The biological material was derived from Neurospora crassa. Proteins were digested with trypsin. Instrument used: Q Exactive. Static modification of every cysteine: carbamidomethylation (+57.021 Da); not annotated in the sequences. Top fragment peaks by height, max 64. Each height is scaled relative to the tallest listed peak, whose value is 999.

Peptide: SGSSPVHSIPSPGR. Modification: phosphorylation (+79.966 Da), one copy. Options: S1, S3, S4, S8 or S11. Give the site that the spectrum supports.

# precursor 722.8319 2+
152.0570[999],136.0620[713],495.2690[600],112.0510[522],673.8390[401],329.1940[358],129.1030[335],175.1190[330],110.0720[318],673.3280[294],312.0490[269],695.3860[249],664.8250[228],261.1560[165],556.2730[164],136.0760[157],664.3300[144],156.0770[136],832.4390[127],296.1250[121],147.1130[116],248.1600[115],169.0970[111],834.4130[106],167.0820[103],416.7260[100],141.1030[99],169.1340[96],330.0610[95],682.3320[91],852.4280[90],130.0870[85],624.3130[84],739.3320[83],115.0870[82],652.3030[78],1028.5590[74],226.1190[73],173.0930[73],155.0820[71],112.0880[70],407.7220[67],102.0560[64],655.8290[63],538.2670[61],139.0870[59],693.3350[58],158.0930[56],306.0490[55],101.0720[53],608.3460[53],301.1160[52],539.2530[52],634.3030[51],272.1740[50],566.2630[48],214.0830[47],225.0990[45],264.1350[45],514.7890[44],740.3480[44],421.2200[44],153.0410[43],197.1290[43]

The modification is placed on S11, which gives SGSSPVHSIPS[Phospho]PGR. Modification at S11 explains b8 at 739.3320 and b9 at 852.4280; modification at S8 does not. On the basis of b7 at 652.3030, b8 at 739.3320 and b9 at 852.4280, the site that fits is S11, not S4. The site that agrees with b7 at 652.3030, b8 at 739.3320 and b9 at 852.4280 is S11 and not S3.

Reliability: almost certain, 99%
Peak annotations:
110.0720: immonium H
112.0880: immonium R-NH3
158.0930: y1-NH3
175.1190: y1
214.0830: b3-H2O
301.1160: b4-H2O
329.1940: y3
416.7260: y8-H3PO4 2+
421.2200: int. SPVH
495.2690: y5-H3PO4
514.7890: y10-H3PO4 2+
608.3460: y6-H3PO4
624.3130: a7
634.3030: b7-H2O
652.3030: b7
673.8390: prec-H3PO4 2+
695.3860: y7-H3PO4
739.3320: b8
832.4390: y8-H3PO4
834.4130: b9-H2O
852.4280: b9
1028.5590: y10-H3PO4